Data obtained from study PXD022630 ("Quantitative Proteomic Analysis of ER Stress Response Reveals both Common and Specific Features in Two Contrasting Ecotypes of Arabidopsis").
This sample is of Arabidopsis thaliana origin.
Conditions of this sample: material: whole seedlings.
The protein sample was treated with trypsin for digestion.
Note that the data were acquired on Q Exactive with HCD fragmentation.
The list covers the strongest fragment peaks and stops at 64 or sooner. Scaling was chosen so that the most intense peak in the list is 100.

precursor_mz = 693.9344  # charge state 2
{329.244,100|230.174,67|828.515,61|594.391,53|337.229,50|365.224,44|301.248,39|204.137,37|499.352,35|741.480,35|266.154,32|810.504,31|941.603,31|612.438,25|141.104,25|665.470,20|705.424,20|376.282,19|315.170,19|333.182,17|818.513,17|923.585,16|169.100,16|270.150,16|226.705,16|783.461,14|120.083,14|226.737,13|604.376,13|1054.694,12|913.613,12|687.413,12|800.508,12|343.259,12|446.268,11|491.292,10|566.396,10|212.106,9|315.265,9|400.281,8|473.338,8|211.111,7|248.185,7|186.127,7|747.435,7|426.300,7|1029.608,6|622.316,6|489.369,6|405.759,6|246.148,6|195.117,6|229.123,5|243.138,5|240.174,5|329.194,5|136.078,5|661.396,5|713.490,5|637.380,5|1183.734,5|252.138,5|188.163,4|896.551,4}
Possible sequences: {"(tmt)-IGVIESLLNTV": "99%"}
Mods: a TMT 6/10/11-plex tag on the N-terminus
Calculated mass: 1385.8333 Da
Matched intensity: 35%
Backbone bonds with an ion: 8 of 10
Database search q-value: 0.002
Specificity: one end was not made by the enzyme
Ion assignments: whole tag = 230.17 | y3-18 = 315.17 | a1 = 315.27 | y3 = 333.18 | b1 = 343.26 | b2 = 400.28 | y4 = 446.27 | b3 = 499.35 | b4 = 612.44 | a5 = 713.49 | b5 = 741.48 | b6-18 = 810.50 | b6 = 828.52 | a7 = 913.61 | b7-18 = 923.59 | b7 = 941.60 | b8 = 1054.69